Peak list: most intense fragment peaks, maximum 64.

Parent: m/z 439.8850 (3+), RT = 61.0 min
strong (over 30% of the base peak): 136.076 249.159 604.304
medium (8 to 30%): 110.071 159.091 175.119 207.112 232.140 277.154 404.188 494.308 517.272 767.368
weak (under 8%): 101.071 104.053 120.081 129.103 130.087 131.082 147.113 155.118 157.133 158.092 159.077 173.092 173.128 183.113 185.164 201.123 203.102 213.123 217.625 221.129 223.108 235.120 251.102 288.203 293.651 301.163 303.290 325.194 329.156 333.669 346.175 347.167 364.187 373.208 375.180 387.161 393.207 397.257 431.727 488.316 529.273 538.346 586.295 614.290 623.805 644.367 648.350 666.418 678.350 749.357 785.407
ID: ASC(cam)TLHC(cam)SILR
Confidence: 0.90
PTMs: carbamidomethylation on C3 and carbamidomethylation on C7
Elemental formula: C53H92N18O17S2
Monoisotopic mass: 1316.6329 Da
Error: +0.2 ppm
Intensity explained: 8%
Protein: Double C2-like domain-containing protein alpha (DOC2A, Q14183)
Residues: 102-112
Taxon: Homo sapiens
Residues whose order the peaks leave open: C3-L5, S8-I9
Identified fragments: 110.07: immonium H, 131.08: a2+, 158.09: y1-NH3+, 159.08: b2+, 175.12: y1+, 288.20: y2+, 393.21: y6++, 488.32: y4+, 623.81: y10++, 648.35: y5+, 785.41: y6+

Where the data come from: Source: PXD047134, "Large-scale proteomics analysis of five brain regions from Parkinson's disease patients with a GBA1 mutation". Sampled organism(s): Homo sapiens. Sample details: material: brain tissue; clinical group: idiopathic Parkinson's disease. Protein cleavage by trypsin. Run on Q Exactive HF, fragmented with HCD.